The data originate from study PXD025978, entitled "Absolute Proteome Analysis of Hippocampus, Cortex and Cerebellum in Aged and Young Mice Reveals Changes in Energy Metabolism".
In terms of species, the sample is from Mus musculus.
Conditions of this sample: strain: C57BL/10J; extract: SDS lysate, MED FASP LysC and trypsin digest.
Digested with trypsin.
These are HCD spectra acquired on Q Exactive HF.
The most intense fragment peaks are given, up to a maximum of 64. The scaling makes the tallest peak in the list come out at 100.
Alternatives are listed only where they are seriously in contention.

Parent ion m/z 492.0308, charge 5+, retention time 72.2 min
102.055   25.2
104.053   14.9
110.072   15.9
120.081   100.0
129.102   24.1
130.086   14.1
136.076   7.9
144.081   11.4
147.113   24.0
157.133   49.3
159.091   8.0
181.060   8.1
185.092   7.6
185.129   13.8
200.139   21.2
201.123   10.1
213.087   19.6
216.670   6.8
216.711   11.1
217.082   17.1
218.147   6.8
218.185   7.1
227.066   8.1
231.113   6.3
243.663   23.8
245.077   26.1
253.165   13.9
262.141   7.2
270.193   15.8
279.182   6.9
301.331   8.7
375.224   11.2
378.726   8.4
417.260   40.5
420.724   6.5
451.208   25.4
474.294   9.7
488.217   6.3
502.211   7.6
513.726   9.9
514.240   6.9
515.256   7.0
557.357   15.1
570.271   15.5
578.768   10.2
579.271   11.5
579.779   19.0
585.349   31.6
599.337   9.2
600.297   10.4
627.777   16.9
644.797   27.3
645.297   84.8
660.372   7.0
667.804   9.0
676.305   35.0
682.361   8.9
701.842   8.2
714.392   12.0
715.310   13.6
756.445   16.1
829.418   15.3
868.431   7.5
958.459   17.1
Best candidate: LRFPAEDEFPDLSSHN(deam)NHMAK
Est. probability: 80%
Next best: LRFPAEDEFPDLSSHNN(deam)HMAK (20%)
Protein: Creatine kinase B-type (Ckb, Q04447)
Observed mass: 2455.118 Da
Matched peaks (best match):
102.055   25.2 [E immonium]
104.053   14.9 [M immonium]
110.072   15.9 [H immonium]
120.081   100.0 [F immonium]
129.102   24.1 [y1-18]
130.086   14.1 [y1-17]
136.076   7.9 [unassigned]
144.081   11.4 [unassigned]
147.113   24.0 [y1]
157.133   49.3 [unassigned]
159.091   8.0 [unassigned]
181.060   8.1 [unassigned]
185.092   7.6 [internal-PD-28]
185.129   13.8 [unassigned]
200.139   21.2 [y2-18]
201.123   10.1 [y2-17]
213.087   19.6 [internal-PD]
216.670   6.8 [unassigned]
216.711   11.1 [unassigned]
217.082   17.1 [internal-ED-28]
218.147   6.8 [y2]
218.185   7.1 [unassigned]
227.066   8.1 [internal-ED-18]
231.113   6.3 [unassigned]
243.663   23.8 [unassigned]
245.077   26.1 [internal-ED]
253.165   13.9 [b2-17]
262.141   7.2 [unassigned]
270.193   15.8 [b2]
279.182   6.9 [unassigned]
301.331   8.7 [unassigned]
375.224   11.2 [unassigned]
378.726   8.4 [unassigned]
417.260   40.5 [b3]
420.724   6.5 [unassigned]
451.208   25.4 [y12(3+)]
474.294   9.7 [unassigned]
488.217   6.3 [unassigned]
502.211   7.6 [unassigned]
513.726   9.9 [y9(2+)]
514.240   6.9 [unassigned]
515.256   7.0 [unassigned]
557.357   15.1 [a5]
570.271   15.5 [y10(2+)]
578.768   10.2 [unassigned]
579.271   11.5 [unassigned]
579.779   19.0 [unassigned]
585.349   31.6 [b5]
599.337   9.2 [unassigned]
600.297   10.4 [y5]
627.777   16.9 [y11(2+)]
644.797   27.3 [unassigned]
645.297   84.8 [unassigned]
660.372   7.0 [unassigned]
667.804   9.0 [unassigned]
676.305   35.0 [y12(2+)]
682.361   8.9 [unassigned]
701.842   8.2 [unassigned]
714.392   12.0 [b6]
715.310   13.6 [y6]
756.445   16.1 [unassigned]
829.418   15.3 [b7]
868.431   7.5 [unassigned]
958.459   17.1 [b8]